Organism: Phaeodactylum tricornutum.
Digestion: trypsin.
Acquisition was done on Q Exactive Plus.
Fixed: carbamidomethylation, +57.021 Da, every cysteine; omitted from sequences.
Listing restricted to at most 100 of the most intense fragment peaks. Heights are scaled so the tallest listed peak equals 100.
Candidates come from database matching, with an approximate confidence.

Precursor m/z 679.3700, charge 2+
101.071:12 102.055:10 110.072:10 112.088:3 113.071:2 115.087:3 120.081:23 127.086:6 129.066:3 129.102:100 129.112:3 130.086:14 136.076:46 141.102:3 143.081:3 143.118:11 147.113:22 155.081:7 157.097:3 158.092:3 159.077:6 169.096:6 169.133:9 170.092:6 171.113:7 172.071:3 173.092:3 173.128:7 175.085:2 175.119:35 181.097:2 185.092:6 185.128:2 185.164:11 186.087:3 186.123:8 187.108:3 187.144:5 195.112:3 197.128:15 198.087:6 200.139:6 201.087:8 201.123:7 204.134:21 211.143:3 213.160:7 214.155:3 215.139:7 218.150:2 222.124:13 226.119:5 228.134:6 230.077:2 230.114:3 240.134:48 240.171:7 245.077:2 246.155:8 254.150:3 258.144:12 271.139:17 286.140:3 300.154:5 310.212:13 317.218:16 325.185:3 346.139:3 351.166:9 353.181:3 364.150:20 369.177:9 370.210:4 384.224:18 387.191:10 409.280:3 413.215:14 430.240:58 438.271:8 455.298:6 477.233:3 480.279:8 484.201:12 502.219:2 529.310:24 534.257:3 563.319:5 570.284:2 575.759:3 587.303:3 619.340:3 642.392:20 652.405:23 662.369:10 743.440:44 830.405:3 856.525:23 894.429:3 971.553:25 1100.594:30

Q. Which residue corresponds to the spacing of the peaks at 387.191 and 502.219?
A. Measured gap 115.028 versus residue mass 115.027: a match to aspartate (D).

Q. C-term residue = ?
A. It is arginine (R).

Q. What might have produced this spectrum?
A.
* EKEDLTLVPSAR 99%

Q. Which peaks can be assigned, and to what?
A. 175.119 y1 | 246.155 y2 | 430.240 y4 | 529.310 y5 | 642.392 y6 | 743.440 y7 | 856.525 y8 | 971.553 y9 | 1100.594 y10 | 258.144 b2 | 387.191 b3 | 502.219 b4 | 158.092 y1-17 | 413.215 y4-17 | 240.134 b2-18 | 369.177 b3-18 | 484.201 b4-18 | 102.055 a1 | 310.212 internal LVP | 112.088 imm(R-17) | 129.112 imm(R)

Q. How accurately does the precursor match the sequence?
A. Since the calculated m/z is 679.3697, the error works out to +0.4 ppm.

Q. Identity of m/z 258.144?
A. For m/z 258.144, the assignment is b2: the first 2 residues (EK), charge 1+.